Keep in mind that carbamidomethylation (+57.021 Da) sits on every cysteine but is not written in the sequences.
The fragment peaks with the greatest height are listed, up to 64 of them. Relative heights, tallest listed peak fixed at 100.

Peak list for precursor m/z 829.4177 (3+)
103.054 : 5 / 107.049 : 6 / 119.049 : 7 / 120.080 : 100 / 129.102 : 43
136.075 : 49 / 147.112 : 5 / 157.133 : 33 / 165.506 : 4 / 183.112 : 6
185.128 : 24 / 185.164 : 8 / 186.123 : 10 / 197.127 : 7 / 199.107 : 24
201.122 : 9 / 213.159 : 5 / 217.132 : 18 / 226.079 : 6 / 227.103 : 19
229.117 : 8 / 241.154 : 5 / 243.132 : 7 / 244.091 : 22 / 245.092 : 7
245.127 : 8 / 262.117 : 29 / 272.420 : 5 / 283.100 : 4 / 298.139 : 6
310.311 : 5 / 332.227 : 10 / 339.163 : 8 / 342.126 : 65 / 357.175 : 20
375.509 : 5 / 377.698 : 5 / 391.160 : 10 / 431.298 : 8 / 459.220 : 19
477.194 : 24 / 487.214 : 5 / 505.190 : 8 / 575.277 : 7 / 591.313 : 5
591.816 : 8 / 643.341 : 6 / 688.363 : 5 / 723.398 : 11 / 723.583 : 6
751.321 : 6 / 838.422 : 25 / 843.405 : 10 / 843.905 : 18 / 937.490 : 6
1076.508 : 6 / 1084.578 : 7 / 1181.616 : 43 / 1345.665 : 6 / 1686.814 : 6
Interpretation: ALFNELLPEDYPFVDYEVGKK - 99%
Chemical formula: C118H172N24O35
Calculated monoisotopic mass: 2485.2417 Da
Error: -4.2 ppm
Explained intensity: 82%
Bond coverage: 12 of 20
Source protein: DNA-directed RNA polymerase subunit beta' (rpoC, Q8CJT1)
Species: Streptomyces coelicolor
Observed mass: 2485.231 Da
Order taken from the database: A1-L2, F3-E5, P8-Y11, Y16-E17, G19-K20
Fragment ions:
120.080: immonium F
129.102: y1-H2O
136.075: immonium Y
147.112: y1
157.133: a2
185.128: b2
186.123: int GK
199.107: int PE-CO
201.122: int EV-CO
217.132: int PF-CO
226.079: int NE-H2O
227.103: int PE
229.117: int EV
243.132: int EL
244.091: int NE
245.127: int PF
262.117: int FN
332.227: y3
339.163: int NEL-H2O
342.126: int PED
357.175: int NEL
391.160: int FNE
431.298: y4
459.220: int PFVD
505.190: int PEDY
575.277: b5
591.313: y10²⁺
591.816: y10²⁺+i
688.363: b6
723.398: y6
838.422: y7
843.405: y14²⁺
843.905: y14²⁺+i
937.490: y8
1084.578: y9
1181.616: y10

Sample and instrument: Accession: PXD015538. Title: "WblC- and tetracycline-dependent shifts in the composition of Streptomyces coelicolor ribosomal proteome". Sample organism: Streptomyces coelicolor A3(2). YEME cultures treated with 0.25 µg/ml tetracycline for 2 h; 70S ribosomes purified by sucrose gradient, urea denatured, reduced, alkylated, trypsin digested, C18 cleaned; nanoLC C18 100 min gradient, Q Exactive HCD, label-free quantification in MaxQuant. Experimental condition: strain: A3(2); material: 70S ribosome fraction; genotype: wild type; treatment: untreated. Enzymatic digestion was performed using trypsin. Spectra were acquired by HCD fragmentation; the instrument was Q Exactive.